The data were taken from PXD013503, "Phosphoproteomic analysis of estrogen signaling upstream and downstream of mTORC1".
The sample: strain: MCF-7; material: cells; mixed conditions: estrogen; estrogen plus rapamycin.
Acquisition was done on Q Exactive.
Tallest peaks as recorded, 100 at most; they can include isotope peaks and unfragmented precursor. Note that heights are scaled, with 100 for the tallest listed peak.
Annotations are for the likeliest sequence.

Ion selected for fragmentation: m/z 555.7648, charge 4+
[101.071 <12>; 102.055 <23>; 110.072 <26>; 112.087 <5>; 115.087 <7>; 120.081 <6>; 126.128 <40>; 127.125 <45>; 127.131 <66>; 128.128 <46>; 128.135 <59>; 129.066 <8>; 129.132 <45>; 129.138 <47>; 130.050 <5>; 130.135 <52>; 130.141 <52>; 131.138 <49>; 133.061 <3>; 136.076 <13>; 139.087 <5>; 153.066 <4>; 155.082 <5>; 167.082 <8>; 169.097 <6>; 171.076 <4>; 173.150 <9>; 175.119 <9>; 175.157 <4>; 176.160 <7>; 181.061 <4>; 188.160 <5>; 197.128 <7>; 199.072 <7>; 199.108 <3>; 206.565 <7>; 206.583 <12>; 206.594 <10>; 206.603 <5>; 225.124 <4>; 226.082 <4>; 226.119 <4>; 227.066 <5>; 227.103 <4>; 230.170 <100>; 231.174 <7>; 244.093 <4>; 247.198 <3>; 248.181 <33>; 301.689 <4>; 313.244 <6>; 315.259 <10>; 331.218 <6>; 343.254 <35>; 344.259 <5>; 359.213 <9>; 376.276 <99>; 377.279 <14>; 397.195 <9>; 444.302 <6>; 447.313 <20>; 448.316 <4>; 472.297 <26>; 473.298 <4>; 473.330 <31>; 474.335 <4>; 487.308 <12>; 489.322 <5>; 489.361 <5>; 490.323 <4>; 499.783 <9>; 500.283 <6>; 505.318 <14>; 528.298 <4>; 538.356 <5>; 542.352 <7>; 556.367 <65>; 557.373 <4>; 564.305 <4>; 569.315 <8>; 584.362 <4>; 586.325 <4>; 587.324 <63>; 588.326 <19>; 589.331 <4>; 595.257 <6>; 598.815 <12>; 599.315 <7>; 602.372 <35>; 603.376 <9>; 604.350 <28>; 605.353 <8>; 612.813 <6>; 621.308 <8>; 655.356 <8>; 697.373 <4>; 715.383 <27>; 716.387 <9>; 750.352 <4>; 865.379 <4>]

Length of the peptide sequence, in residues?
The peptide has 14 residues.

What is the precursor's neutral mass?
2219.030 Da = 4 × (m/z − 1.00728).

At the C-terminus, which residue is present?
Lysine (K).

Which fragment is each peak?
376.28 y1
505.32 y2
602.37 y3
301.69 y3++
343.25 b1
472.30 b2
587.32 b3
715.38 b4
487.31 y2-H2O
584.36 y3-H2O
499.78 y7-H3PO4++
564.31 y8-H3PO4++
569.32 b3-H2O
697.37 b4-H2O
315.26 a1
444.30 a2
101.07 immonium Q
102.06 immonium E
112.09 immonium R-NH3
230.17 tag ion
126.13 reporter ion
127.13 reporter ion
127.13 reporter ion
128.13 reporter ion
128.14 reporter ion
129.13 reporter ion
129.14 reporter ion
130.14 reporter ion
130.14 reporter ion
131.14 reporter ion
231.17 tag ion 13C
344.26 b1 13C
377.28 y1 13C
473.30 b2 13C
500.28 y7-H3PO4++ 13C
588.33 b3 13C
589.33 b3 13C2
603.38 y3 13C
716.39 b4 13C

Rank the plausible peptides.
(tmt)-LEDQLS(ph)EGRNS(ph)PEK(tmt)
Estimated confidence: 0.99

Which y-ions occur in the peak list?
y1, y2 and y3.

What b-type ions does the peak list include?
b1, b2, b3 and b4.

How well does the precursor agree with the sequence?
A theoretical m/z of 555.7642 puts the error at +1.0 ppm.

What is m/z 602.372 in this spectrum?
m/z 602.372 is labelled y3, which refers to the last 3 residues (PEK), charge 1+.